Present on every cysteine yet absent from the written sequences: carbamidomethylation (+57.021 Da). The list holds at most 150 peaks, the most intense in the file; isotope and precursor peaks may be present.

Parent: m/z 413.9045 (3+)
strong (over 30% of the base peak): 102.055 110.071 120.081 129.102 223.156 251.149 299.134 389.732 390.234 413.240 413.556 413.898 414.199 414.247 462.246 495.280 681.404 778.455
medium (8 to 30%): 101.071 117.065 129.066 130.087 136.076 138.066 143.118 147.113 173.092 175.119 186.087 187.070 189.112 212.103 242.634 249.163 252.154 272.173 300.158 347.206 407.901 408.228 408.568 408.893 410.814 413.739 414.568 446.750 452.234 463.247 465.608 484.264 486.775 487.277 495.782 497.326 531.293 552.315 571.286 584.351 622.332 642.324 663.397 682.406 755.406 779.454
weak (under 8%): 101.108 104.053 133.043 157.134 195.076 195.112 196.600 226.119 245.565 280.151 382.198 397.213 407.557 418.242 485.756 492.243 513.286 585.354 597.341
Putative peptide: HLPNPPSPKPR
P(correct): 0.99
Could also be: -
Chemical formula: C56H90N18O14
Precursor mass error: +2.6 ppm
Matched intensity: 43%
Measured neutral mass: 1238.692 Da
Order not shown by the fragments: H1-L2, P8-K9
Assignments: y1 (175.119), y2 (272.173), y4^2+ (249.163), y5 (584.351), y6 (681.404), y7 (778.455), y7^2+ (389.732), y8^2+ (446.750), y9^2+ (495.280), b2 (251.149), b4 (462.246), b5^2+ (280.151), y6-H2O (663.397), a2 (223.156), prec-H2O^3+ (407.901), prec-NH3^3+ (408.228), internal PP (195.112), internal PN (212.103), K immonium (101.108), H immonium (110.071), b2 iso1 (252.154), y7^2+ iso1 (390.234), b4 iso1 (463.247), y9^2+ iso1 (495.782), y5 iso1 (585.354), y6 iso1 (682.406), y7 iso1 (779.454)

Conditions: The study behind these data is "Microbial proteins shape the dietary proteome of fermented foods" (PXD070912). Recorded for this sample: material: tempeh; extract: SDS lysate, S-Trap tryptic peptides. Protease used: trypsin. Instrument: Orbitrap Exploris 480 (fragmentation by HCD).